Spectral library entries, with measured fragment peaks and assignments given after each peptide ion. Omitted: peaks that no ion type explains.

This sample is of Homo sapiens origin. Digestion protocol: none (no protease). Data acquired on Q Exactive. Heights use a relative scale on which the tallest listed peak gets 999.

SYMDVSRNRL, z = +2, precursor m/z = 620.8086
86.097 170 imm. L/I
104.053 114 imm. M
112.087 41 imm. R-NH3
136.076 189 imm. Y
223.108 542 a2
251.102 214 b2
402.245 21 y3
410.137 22 int(YMD)
497.170 39 b4
628.351 97 y5-NH3
727.421 48 y6-NH3
842.446 121 y7-NH3
859.474 20 y7
973.486 130 y8-NH3
1109.507 78 b9
1240.607 999 prec
How sure: very strong

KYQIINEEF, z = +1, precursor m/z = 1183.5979
84.045 54 imm. E-H2O
84.081 999 imm. K-NH3
86.097 244 imm. L/I
101.107 63 a1
136.075 85 imm. Y
264.170 55 a2
292.165 135 b2
355.233 114 int(QII)
357.176 71 int(INE)
373.134 88 int(NEE)
420.223 310 b3
505.312 320 a4
515.296 89 b4-H2O
516.282 97 b4-NH3
533.307 424 b4
618.395 233 a5
646.389 240 b5
743.412 45 b6-NH3
How sure: very strong

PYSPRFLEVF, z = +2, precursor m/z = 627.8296
102.055 257 imm. E
120.080 999 imm. F
136.075 677 imm. Y
166.086 509 y1
233.128 730 a2
261.122 209 b2
907.502 181 y7
962.502 154 a8
990.501 613 b8
994.531 349 y8
1157.593 146 y9
How sure: very strong